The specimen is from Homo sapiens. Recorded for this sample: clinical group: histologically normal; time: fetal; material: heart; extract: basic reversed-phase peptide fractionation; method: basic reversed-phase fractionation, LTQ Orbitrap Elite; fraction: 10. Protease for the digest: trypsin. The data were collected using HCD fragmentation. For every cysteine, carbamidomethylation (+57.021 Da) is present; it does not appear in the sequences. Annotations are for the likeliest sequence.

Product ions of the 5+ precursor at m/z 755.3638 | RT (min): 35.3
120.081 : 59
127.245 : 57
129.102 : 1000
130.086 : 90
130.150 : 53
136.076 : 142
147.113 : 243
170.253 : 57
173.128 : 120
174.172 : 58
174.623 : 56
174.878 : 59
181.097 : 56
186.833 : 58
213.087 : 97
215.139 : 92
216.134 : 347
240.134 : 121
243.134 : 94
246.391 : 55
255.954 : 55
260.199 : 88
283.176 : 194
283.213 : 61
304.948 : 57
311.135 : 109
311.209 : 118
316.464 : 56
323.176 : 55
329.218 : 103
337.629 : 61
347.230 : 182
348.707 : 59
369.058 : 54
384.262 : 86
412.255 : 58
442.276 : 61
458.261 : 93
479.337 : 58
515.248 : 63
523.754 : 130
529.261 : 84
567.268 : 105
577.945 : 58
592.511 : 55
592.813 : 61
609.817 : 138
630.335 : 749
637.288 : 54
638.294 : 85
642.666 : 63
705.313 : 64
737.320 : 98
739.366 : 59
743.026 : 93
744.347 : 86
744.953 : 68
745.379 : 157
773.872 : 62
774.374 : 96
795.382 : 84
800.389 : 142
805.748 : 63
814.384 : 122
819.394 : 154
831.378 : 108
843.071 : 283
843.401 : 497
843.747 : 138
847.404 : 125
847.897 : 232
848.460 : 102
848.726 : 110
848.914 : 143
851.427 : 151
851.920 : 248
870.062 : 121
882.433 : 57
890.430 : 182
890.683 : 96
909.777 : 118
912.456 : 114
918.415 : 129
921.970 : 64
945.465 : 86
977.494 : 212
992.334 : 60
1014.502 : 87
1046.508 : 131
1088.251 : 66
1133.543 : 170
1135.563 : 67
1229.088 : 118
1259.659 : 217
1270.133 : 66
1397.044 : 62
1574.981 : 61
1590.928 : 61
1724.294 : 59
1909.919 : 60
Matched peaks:
mz,ion
129.10,y1-H2O
130.09,y1-NH3
147.11,y1
215.14,y4-NH3++
216.13,b2
260.20,y2
283.18,int(PGK)
311.21,b3-H2O
329.22,b3
347.23,y3
458.26,b4
515.25,b9-NH3++
523.75,b9++
567.27,b10++
630.34,y11++
745.38,y13++
800.39,y22+++
819.39,y23+++
843.07,y24+++
843.40,y24+++ 13C
848.46,y7
851.43,y15++
909.78,y26+++
945.47,y17++
977.49,y8
1046.51,b9
1133.54,b10
1259.66,y11
Matches:
- SKLEEKSEDSIAGSGVEHSTPDTEPGKEESWVSIK (almost certain, 99%)
Modifications: none
Share of listed intensity explained: 50%
Species: Homo sapiens
Neutral mass: 3771.783 Da
Residues whose order the peaks leave open: S1-K2, E5-D9, S14-H18, S19-T20, P21-D22, T23-E24, P25-K27, E29-V32